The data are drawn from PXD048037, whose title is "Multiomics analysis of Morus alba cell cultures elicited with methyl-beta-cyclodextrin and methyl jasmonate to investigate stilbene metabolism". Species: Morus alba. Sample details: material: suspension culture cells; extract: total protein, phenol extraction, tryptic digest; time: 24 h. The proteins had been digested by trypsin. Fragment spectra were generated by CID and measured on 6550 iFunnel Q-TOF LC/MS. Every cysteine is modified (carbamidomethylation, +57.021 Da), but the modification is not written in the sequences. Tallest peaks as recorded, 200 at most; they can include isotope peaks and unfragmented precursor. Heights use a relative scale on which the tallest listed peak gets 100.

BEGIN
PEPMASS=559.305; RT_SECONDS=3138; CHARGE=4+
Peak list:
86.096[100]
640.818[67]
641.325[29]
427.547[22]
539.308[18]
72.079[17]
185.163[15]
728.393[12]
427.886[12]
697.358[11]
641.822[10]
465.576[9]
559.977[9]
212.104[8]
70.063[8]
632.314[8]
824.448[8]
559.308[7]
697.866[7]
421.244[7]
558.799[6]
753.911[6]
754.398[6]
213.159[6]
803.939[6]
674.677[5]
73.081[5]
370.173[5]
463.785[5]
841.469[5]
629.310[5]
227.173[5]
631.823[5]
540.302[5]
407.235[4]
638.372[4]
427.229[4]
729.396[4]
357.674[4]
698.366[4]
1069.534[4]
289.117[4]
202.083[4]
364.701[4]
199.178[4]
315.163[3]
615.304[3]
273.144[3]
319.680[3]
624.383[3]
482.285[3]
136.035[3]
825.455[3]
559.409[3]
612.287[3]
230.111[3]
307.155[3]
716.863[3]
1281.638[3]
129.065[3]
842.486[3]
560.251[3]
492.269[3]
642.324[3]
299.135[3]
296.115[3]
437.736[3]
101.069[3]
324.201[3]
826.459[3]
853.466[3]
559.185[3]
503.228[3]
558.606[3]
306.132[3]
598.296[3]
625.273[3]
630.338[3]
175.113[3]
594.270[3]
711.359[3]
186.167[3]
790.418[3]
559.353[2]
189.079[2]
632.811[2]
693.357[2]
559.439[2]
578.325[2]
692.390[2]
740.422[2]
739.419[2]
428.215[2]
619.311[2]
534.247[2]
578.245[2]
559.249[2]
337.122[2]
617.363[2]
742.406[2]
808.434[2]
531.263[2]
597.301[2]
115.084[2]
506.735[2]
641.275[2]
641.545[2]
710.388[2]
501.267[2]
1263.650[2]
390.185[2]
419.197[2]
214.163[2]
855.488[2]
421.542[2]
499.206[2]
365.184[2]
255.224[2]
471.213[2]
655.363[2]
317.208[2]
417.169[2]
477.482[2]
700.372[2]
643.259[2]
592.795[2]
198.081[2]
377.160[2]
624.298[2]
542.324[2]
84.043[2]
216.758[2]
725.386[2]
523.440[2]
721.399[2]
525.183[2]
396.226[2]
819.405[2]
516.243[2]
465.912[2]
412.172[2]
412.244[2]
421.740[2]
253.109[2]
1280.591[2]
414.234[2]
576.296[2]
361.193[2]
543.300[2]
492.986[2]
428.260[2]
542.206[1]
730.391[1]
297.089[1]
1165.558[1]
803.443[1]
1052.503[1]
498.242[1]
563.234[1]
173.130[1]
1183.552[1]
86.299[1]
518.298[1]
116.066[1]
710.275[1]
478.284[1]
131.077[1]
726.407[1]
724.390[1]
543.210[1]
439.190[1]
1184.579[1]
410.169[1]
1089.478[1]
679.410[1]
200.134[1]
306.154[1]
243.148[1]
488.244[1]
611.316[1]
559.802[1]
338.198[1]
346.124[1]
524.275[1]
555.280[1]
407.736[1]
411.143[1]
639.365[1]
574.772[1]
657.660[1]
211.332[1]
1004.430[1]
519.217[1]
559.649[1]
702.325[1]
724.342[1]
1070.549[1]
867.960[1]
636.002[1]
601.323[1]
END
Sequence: LVSNSQVILPNSENTVGGHLR
Estimated confidence: very high, 99%
Chemical formula: C95H160N30O32; Intensity explained: 58%; Backbone bonds with an ion: 13 of 20; Stretches of unproven order: L1-V2, S3-N4, P10-N11, S12-E13, G18-R21
Fragment matches: 482.285 y4+; 539.308 y5+; 638.372 y6+; 739.419 y7+; 853.466 y8+; 427.229 y8++; 1069.534 y10+; 640.818 y12++; 427.547 y12+++; 697.358 y13++; 753.911 y14++; 803.443 y15++; 674.677 y19+++; 213.159 b2+; 414.234 b4+; 501.267 b5+; 728.393 b7+; 841.469 b8+; 721.399 y7-H2O+; 1052.503 y10-NH3+; 1165.558 y11-H2O+; 631.823 y12-H2O++; 632.314 y12-NH3++; 396.226 b4-H2O+; 611.316 b6-H2O+; 612.287 b6-NH3+; 710.388 b7-H2O+; 711.359 b7-NH3+; 824.448 b8-NH3+; 185.163 a2+; 199.178 internal IL-CO; 202.083 internal SN; 212.104 internal PN; 227.173 internal IL; 299.135 internal PNS; 315.163 internal SQV; 417.169 internal SNSQ; 70.063 imm(P); 72.079 imm(V); 84.043 imm(E-H2O); 86.096 imm(L/I); 101.069 imm(Q); 186.167 a2+ M+1; 214.163 b2+ M+1; 427.886 y12+++ M+1; 632.811 y12-NH3++ M+1; 641.325 y12++ M+1; 641.822 y12++ M+2; 642.324 y12++ M+3; 697.866 y13++ M+1; 698.366 y13++ M+2; 729.396 b7+ M+1; 825.455 b8-NH3+ M+1; 826.459 b8-NH3+ M+2